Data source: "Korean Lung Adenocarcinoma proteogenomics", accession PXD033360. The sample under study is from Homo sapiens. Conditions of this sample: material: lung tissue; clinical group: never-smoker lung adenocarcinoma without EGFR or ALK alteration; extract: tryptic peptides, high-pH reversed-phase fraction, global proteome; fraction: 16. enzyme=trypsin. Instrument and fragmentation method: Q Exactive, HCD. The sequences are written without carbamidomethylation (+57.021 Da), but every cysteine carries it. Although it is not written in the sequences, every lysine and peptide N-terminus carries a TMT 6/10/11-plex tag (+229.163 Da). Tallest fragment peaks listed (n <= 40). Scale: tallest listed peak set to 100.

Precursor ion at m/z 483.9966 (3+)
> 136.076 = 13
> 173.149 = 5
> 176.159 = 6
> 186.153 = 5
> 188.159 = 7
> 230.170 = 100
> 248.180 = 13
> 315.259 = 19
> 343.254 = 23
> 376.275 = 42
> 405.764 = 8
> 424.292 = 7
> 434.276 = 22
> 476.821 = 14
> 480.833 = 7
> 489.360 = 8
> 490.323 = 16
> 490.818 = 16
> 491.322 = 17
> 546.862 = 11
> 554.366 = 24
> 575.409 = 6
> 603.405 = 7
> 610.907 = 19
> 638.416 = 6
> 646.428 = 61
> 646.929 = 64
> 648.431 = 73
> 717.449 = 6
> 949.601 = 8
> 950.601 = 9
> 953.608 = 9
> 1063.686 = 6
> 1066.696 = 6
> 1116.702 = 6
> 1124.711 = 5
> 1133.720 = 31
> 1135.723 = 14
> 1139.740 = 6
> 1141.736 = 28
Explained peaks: 230.170 [tag ion]; 376.275 [y1]; 554.366 [y6++]; 343.254 [b1]; 315.259 [a1]; 490.323 [b2]; 424.292 [y4++]; 603.405 [b3]; 480.833 [y5++]; 575.409 [a3]; 717.449 [b5]
Proposed peptide: LFIGGKK
Assignment confidence: high
PTMs: only the fixed ones
Chemical formula: C61[13C]12H123N12[15N]3O14
Calculated monoisotopic mass: 1448.9688 Da
Precursor error: -0.5 ppm
Share of listed intensity explained: 34%
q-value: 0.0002
Source protein: Ceramide glucosyltransferase (UGCG, Q16739)
Position in protein: 112-118
Organism: Homo sapiens
Observed mass: 1448.968 Da
Stretches of unproven order: none